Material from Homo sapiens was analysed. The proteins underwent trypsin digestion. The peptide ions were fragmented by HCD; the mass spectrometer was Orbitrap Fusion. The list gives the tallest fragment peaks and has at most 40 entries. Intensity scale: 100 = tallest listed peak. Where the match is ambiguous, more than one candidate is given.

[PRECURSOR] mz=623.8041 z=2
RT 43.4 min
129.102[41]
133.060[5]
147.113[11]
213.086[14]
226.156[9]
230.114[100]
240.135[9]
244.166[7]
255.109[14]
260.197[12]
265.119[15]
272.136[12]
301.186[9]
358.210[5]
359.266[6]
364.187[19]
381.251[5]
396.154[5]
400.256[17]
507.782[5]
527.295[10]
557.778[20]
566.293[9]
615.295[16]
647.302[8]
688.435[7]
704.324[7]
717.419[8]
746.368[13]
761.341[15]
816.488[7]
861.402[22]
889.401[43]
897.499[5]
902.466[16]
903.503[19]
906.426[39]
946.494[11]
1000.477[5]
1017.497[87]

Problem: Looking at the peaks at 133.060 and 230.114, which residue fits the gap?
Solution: The separation is 97.054, consistent with proline (P) at residue mass 97.053.

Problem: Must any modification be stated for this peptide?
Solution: No modification to report.

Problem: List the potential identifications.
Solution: DRPFMGGQKPN, 0.99

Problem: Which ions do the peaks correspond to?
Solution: y1 = 133.060, y2-NH3 = 213.086, internal KP = 226.156, y2 = 230.114, b2-NH3 = 255.109, b2 = 272.136, y3 = 358.210, b10^2 = 557.778, y10^2 = 566.293, precursor-NH3^2 = 615.295, b5 = 647.302, b6 = 704.324, b7 = 761.341, y8-NH3 = 861.402, b8 = 889.401, b9-NH3 = 1000.477, b9 = 1017.497

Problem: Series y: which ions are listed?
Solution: y1, y2, y3 and y10.